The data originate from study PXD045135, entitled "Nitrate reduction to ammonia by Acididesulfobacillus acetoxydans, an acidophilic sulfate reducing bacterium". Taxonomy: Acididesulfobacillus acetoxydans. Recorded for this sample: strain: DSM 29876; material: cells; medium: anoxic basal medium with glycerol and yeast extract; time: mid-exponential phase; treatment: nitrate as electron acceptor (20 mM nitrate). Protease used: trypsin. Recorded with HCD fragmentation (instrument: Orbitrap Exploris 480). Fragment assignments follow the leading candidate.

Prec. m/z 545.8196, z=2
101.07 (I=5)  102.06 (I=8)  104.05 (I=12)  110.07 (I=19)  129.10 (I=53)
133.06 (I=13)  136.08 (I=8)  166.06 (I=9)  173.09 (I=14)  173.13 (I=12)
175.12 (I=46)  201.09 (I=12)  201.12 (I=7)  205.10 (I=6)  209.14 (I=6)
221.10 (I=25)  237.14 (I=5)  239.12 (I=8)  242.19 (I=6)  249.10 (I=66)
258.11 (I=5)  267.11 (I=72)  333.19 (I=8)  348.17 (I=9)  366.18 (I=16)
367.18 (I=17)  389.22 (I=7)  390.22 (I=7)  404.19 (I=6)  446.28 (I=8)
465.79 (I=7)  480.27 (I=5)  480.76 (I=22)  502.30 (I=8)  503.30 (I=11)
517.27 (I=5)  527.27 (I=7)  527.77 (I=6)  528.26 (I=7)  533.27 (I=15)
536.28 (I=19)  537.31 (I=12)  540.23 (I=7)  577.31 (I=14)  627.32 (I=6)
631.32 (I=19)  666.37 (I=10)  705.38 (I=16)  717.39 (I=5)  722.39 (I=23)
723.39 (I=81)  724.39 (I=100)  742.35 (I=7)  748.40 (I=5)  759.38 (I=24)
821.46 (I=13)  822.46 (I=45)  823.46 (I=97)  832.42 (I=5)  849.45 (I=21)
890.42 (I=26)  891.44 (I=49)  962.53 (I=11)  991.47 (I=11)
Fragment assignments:
133.06 y(1)
242.19 b(2)
533.27 y(5)
537.31 p-NH3++
748.40 y(7)
832.42 y(8)-NH3
849.45 y(8)
962.53 y(9)
Best candidate: KLTSKPFGVN
Match confidence: fairly high, 90%
Lower-ranked matches: none in contention
Formula: C50H83N13O14
Monoisotopic mass: 1089.6182 Da
Mass error: +5.9 ppm
Share of listed intensity explained: 7%
Bond coverage: 5 of 9
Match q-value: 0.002
From protein: Probable nitronate monooxygenase (DEACI_0862, A0A8S0W9N1)
Position in protein: 69-78
Residues the ladder does not order: S4-K5, P6-V9